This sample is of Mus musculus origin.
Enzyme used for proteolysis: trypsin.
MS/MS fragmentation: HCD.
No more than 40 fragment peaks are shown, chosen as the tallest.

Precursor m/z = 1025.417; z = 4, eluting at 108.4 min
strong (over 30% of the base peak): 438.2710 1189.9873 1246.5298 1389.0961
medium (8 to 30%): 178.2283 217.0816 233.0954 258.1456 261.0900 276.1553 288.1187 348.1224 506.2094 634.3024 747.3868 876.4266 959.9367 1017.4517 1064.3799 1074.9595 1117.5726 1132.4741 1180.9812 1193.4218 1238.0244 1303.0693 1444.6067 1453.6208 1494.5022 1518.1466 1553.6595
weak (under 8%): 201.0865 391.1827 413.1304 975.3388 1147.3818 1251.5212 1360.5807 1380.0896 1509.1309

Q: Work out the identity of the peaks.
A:
m/z 201.09: int(EA)
m/z 217.08: int(ES)
m/z 233.10: a2
m/z 258.15: y2-H2O
m/z 261.09: b2
m/z 276.16: y2
m/z 288.12: int(SEA)
m/z 348.12: b3
m/z 391.18: y3
m/z 506.21: y4
m/z 634.30: y5
m/z 747.39: y6
m/z 876.43: y7
m/z 959.94: y16²⁺
m/z 975.34: b10-H2O
m/z 1017.45: y17²⁺
m/z 1064.38: b11
m/z 1074.96: y18²⁺
m/z 1117.57: y9
m/z 1132.47: y19²⁺
m/z 1180.98: y20-H2O²⁺
m/z 1189.99: y20²⁺
m/z 1193.42: b12
m/z 1238.02: y21-NH3²⁺
m/z 1246.53: y21²⁺
m/z 1303.07: y22²⁺
m/z 1360.58: y23²⁺
m/z 1380.09: y24-H2O²⁺
m/z 1389.10: y24²⁺
m/z 1444.61: y25-H2O²⁺
m/z 1453.62: y25²⁺
m/z 1494.50: b15
m/z 1509.13: y26-H2O²⁺
m/z 1518.15: y26²⁺
m/z 1553.66: y27²⁺

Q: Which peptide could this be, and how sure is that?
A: MESEAGADDSAEEGDLLDDDDNEDRGDDQLELKDDEK
Estimated confidence: 99%
Not ruled out: none in contention

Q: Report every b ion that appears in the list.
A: b2, b3, b11, b12 and b15.

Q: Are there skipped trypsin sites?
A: Yes, 2; the enzyme did not cut after R25 and K33.

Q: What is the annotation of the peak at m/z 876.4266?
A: mz=876.4266; ion=y7; description=the last 7 residues (ELKDDEK), charge 1+

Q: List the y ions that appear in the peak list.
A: y2, y3, y4, y5, y6, y7, y9, y16, y17, y18, y19, y20, y21, y22, y23, y24, y25, y26 and y27.